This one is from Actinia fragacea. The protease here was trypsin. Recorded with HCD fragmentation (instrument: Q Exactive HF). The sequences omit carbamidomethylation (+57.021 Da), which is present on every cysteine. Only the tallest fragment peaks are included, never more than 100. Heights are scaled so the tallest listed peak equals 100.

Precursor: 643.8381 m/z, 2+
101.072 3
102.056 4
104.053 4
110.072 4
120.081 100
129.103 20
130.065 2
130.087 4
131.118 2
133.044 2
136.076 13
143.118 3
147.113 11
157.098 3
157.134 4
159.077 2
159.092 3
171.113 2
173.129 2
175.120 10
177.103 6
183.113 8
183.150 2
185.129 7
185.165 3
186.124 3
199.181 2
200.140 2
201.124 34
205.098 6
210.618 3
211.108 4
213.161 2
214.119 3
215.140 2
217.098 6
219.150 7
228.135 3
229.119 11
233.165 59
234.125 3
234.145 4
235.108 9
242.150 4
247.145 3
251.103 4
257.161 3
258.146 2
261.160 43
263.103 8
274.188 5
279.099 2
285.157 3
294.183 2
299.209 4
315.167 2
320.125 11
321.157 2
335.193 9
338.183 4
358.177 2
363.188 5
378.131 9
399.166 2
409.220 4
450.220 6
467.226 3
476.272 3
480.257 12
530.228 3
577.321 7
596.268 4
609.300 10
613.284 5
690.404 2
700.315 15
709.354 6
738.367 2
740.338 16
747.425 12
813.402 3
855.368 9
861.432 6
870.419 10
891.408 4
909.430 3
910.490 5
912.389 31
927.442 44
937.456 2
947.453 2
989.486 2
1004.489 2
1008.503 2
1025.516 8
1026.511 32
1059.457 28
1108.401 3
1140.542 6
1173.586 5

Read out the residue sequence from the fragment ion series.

The precursor ion at m/z 643.8381 carries charge 2+, so its neutral mass is 1285.662 Da.

y series, C-terminal residue first, counted from water plus a proton (19.018):
y1 147.113: +128.095 = K
y2 234.145: +87.032 = S
y3 335.193: +101.048 = T
y4 450.220: +115.027 = D
y5 613.284: +163.064 = Y
y6 700.315: +87.031 = S
y7 813.402: +113.087 = L/I
y8 870.419: +57.017 = G
y9 927.442: +57.023 = G
y10 1026.511: +99.069 = V
y11 1173.586: +147.075 = F
Intact peptide (MH+) less the final y ion: 113.08 = L/I

Peptide match LFVGGLSYDTSK; calc. mass 1285.655 Da. Telling L from I takes more than these masses.

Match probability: 99%
Peak identities: [(120.081, "imm F"), (129.103, "y1-H2O"), (130.087, "y1-NH3"), (136.076, "imm Y"), (143.118, "internal-GL-CO"), (147.113, "y1"), (157.098, "internal-VG"), (171.113, "internal-GL"), (173.129, "internal-LS-CO"), (183.113, "internal-LS-H2O"), (201.124, "internal-LS"), (214.119, "internal-VGG"), (219.150, "internal-FV-CO"), (228.135, "internal-GGL"), (233.165, "a2"), (234.145, "y2"), (247.145, "internal-FV"), (251.103, "internal-SY"), (258.146, "internal-GLS"), (261.160, "b2"), (279.099, "internal-YD"), (315.167, "internal-GGLS"), (335.193, "y3"), (450.220, "y4"), (613.284, "y5"), (700.315, "y6"), (813.402, "y7"), (870.419, "y8"), (909.430, "y9-H2O"), (927.442, "y9"), (1008.503, "y10-H2O"), (1026.511, "y10"), (1173.586, "y11")]